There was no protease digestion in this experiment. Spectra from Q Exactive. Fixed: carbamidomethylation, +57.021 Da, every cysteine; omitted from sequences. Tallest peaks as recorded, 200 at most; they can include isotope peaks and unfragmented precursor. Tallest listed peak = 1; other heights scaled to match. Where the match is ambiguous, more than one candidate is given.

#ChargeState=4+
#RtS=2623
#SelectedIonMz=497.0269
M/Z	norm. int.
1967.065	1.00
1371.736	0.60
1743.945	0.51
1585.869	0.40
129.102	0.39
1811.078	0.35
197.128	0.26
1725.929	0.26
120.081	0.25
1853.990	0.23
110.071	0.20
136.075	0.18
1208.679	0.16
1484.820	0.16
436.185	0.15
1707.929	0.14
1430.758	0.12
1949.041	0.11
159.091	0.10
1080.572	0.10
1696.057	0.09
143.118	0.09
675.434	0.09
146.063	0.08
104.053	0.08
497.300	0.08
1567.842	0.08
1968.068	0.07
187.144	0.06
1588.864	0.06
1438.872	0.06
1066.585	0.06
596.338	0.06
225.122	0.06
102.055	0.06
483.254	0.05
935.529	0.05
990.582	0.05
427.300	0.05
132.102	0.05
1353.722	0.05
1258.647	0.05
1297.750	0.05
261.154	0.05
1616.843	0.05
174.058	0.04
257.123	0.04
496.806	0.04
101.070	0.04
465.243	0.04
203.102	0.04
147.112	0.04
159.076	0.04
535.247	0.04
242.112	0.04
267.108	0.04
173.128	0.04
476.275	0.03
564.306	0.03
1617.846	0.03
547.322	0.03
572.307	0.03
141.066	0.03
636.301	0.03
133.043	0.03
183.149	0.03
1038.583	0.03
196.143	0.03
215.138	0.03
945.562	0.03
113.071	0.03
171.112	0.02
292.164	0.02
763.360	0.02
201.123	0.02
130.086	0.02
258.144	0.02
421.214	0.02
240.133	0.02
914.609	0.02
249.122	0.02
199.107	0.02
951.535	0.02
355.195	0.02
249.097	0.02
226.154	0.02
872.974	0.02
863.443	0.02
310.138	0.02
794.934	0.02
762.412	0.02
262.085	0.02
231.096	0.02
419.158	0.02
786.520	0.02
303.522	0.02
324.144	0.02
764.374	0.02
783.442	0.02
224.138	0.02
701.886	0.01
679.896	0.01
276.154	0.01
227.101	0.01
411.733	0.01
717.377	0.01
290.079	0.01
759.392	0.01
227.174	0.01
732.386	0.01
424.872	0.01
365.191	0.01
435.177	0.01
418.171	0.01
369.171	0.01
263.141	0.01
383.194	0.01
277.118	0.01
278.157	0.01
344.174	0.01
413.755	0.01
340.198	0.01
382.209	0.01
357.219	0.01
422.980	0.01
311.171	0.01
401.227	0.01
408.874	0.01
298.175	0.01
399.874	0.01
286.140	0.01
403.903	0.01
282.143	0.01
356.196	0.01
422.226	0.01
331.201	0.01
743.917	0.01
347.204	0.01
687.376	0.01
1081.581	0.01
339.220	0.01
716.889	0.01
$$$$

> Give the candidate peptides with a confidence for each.
QLGTTIYKEFEKRKML
Confidence in the match: almost certain
Close rivals: none close

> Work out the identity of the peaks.
101.070: a1
102.055: immonium E
104.053: immonium M
120.081: immonium F
132.102: y1
136.075: immonium Y
141.066: int GT-H2O
143.118: int LG-CO
159.076: int GT
171.112: int LG
187.144: int TI-CO
197.128: int TI-H2O
203.102: int TT
215.138: int TI
224.138: b2-H2O
225.122: b2-NH3
240.133: int KE-H2O
249.122: int EF-CO
258.144: int KE
263.141: y2
277.118: int EF
282.143: b3-NH3
292.164: int YK
382.209: b4-H2O
383.194: b4-NH3
476.275: y7^2
483.254: b5-H2O
596.338: b6-H2O
675.434: y5
759.392: b7-H2O
951.535: y7
1080.572: y8
1081.581: y8 iso1
1208.679: y9
1353.722: y10-H2O
1371.736: y10
1484.820: y11
1567.842: y12-H2O
1585.869: y12
1725.929: y14-H2O
1743.945: y14
1853.990: b15

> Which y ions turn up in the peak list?
y1, y2, y5, y7, y8, y9, y10, y11, y12 and y14.